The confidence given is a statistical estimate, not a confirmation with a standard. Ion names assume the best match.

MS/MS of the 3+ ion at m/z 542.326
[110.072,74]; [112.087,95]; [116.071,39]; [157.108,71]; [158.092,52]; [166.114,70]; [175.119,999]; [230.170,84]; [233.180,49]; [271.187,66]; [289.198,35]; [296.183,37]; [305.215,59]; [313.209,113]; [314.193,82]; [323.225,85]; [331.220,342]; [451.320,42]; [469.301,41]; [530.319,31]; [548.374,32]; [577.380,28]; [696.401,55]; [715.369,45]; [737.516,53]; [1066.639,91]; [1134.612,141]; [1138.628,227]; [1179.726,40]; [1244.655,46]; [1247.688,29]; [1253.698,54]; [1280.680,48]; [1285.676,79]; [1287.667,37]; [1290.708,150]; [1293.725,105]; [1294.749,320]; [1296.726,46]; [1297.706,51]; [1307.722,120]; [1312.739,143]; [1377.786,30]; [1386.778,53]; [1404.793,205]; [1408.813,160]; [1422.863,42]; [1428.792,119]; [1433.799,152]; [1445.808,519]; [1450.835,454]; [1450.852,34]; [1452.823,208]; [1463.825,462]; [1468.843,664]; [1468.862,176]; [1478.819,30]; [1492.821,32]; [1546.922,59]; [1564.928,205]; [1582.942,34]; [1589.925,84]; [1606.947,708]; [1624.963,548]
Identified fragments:
* 175.119 = y1
* 331.220 = y2
* 166.114 = y2++
* 737.516 = b1
* 469.301 = b3++
* 1066.639 = b4
* 1179.726 = b5
* 1294.749 = b6
* 1450.852 = b7
* 157.108 = y1-H2O
* 158.092 = y1-NH3
* 313.209 = y2-H2O
* 314.193 = y2-NH3
* 1422.863 = a7
* 1624.963 = parent
* 112.087 = imm R-NH3
* 305.215 = whole tag
Top hit: [TMTpro]-K[TMTpro]AEELDRR, confident, 98%
Elemental formula: C57[13C]14H123N17[15N]4O21
Calculated monoisotopic mass: 1623.9553 Da
Intensity explained: 33%
Bond coverage: 6 of 7
Protein match: Secretory carrier-associated membrane protein (SCAMP3, A0A9F5ISC1)
Location: 124-131

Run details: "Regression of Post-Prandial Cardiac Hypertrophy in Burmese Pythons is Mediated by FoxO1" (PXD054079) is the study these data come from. Sample origin: Python bivittatus. The sample: material: heart ventricle tissue; mixed: pooled feeding timepoints (TMT multiplex). The protease used was trypsin. The mass spectrometer was Q Exactive HF-X. Where isotope peaks gave a fragment's charge, it was converted to its singly charged m/z.